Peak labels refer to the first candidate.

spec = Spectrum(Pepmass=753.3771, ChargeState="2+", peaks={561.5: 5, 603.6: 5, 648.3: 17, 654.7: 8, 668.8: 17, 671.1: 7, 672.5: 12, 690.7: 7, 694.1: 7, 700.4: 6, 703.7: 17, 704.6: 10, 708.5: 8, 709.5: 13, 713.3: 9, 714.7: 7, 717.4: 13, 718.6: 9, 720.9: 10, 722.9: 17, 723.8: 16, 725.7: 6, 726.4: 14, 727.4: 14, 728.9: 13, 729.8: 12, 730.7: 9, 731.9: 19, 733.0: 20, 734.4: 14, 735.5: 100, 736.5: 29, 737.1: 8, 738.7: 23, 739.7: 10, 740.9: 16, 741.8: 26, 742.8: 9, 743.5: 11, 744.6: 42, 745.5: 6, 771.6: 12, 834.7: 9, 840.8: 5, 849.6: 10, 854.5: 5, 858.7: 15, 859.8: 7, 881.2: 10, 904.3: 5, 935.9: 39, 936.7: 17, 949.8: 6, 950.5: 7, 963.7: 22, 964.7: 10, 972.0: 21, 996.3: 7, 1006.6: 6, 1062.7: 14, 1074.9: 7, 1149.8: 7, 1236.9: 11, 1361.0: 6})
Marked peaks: [(561.5, "y5"), (648.3, "y6 +S"), (735.5, "y7 +S"), (834.7, "y8 +V"), (963.7, "y9 +E"), (1062.7, "y10 +V"), (1149.8, "y11 +S"), (1236.9, "y12 +S"), (668.8, "y13++ +V"), (672.5, "b7"), (771.6, "b8 +V"), (858.7, "b9 +S"), (840.8, "b9-H2O"), (744.6, "precursor-H2O++"), (736.5, "y7 13C"), (859.8, "b9 13C"), (964.7, "y9 13C")]
Potential peptides:
1) AVVSSVEVSSDNANK: near certain, 99%
PTMs: none; Molecular formula: C61H104N18O26; Monoisotopic mass: 1504.7369 Da; Matched intensity: 38%; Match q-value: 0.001; Residues whose order the peaks leave open: A1-V2, D11-K15

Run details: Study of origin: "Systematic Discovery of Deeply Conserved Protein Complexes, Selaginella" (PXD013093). The sample was obtained from Selaginella moellendorffii. Recorded for this sample: run type: fraction series; material: green tissue; extract: native protein extract, size exclusion chromatography; fraction: SEC fraction 23. The digestion used trypsin. Note that the instrument was Orbitrap Fusion Lumos. The fragment scans are low resolution (about ±0.5 m/z).